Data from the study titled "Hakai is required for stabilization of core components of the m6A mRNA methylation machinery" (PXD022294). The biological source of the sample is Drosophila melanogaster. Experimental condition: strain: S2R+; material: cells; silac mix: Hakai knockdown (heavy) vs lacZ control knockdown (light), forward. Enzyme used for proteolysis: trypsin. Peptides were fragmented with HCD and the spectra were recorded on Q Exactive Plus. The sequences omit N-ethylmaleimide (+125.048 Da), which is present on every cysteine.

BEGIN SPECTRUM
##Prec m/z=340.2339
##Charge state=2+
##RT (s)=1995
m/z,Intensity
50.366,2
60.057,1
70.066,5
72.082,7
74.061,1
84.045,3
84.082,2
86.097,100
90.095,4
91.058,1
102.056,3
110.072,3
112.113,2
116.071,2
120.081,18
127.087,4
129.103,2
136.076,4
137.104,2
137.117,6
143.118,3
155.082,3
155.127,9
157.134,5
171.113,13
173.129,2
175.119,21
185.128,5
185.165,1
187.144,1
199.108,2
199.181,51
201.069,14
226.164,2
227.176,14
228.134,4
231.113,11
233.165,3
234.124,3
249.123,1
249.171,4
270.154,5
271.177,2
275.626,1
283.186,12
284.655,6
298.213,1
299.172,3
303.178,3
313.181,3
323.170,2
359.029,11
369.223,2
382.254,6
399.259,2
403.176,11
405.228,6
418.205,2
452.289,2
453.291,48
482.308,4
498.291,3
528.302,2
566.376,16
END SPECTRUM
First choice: LLAVGAK(+8.01) (99%)
Mods: a heavy SILAC label on K7
Molecular formula: C25[13C]6H58N6[15N]2O8
Calculated mass: 678.4520 Da
Error: +1.9 ppm
Bonds covered: 6 of 6
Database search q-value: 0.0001
Precursor neutral mass: 678.453 Da
Stretches of unproven order: none
Fragment ions:
y1 +K(+8.01)	155.127
y2 +A	226.164
y3 +G	283.186
y4 +V	382.254
y5 +A	453.291
y6 +L	566.376
b2 +LL	227.176
b3 +A	298.213
y1-H2O	137.117
a2	199.181
int. AV-CO	143.118
int. LA-CO	157.134
int. AV	171.113
int. LA	185.128
int. AVG	228.134
int. AVGA	299.172
Imm-V	72.082
Imm-L/I	86.097